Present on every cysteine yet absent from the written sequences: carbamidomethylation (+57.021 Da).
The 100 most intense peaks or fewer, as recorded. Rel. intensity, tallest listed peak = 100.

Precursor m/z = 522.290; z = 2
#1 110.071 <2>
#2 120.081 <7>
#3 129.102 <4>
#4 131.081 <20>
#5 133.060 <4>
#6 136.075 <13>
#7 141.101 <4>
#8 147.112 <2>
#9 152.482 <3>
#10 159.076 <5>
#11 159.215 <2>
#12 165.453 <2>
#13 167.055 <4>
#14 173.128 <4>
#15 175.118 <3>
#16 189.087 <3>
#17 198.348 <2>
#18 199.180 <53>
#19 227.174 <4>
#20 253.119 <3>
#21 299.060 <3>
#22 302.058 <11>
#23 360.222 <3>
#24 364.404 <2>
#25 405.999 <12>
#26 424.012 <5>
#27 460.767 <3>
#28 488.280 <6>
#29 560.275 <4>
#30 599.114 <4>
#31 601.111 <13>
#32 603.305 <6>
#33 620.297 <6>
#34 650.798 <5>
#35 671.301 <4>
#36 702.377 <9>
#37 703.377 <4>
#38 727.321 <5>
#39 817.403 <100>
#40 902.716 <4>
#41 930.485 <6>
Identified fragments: y1 147.112; y3 360.222; y4 488.280; y5 603.305; y6 702.377; y7 817.403; y8 930.485; b2 227.174; y1-18 129.102; a2 199.180; y6+i 703.377
Sequence: LIDVDQNVK 0.99
Chemical formula: C45H78N12O16
Share of listed intensity explained: 55%
Backbone bonds with an ion: 7 of 8
Measured neutral mass: 1042.565 Da

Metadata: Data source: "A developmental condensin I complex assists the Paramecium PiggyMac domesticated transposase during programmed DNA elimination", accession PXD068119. The analysed material came from Paramecium tetraurelia. Digestion was done with trypsin. The data come from timsTOF Pro 2.